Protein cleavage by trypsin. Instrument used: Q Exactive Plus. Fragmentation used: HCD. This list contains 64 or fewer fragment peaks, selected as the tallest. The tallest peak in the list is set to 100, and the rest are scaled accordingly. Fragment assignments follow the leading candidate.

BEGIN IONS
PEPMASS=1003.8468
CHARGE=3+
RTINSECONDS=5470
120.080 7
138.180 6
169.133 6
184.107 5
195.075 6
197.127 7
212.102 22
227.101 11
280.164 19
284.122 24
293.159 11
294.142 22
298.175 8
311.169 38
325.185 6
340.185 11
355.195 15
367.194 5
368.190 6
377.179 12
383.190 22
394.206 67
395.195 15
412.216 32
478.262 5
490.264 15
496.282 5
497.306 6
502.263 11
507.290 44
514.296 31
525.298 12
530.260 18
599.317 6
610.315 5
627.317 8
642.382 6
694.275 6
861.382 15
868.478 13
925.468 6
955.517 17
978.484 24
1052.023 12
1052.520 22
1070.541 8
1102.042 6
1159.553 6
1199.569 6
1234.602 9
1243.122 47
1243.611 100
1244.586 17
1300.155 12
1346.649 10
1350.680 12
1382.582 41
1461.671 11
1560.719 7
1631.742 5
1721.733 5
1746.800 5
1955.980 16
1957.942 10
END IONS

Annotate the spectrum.
514.296 y5
642.382 y6
868.478 y8
955.517 y9
478.262 y9++
1070.541 y10
1199.569 y11
1346.649 y12
1461.671 y13
1560.719 y14
1955.980 y18
978.484 y18++
1052.023 y19++
1243.122 y23++
212.102 b2
311.169 b3
412.216 b4
525.298 b5
1052.520 y10-H2O
1234.602 y23-NH3++
195.075 b2-NH3
293.159 b3-H2O
294.142 b3-NH3
394.206 b4-H2O
395.195 b4-NH3
507.290 b5-H2O
184.107 a2
497.306 a5
169.133 internal PV-CO
197.127 internal PV
227.101 internal PE
280.164 internal PVT-H2O
284.122 internal PAD
298.175 internal PVT
325.185 internal PLN
355.195 internal PEK
368.190 internal PQAA
383.190 internal PADV
530.260 internal PADVF
610.315 internal PLNAVD
120.080 imm. F

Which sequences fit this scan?
NPVTLPADVFPLNAVDFEDSPEKPQAAK (confidence 99%)

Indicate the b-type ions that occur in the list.
b2, b3, b4 and b5.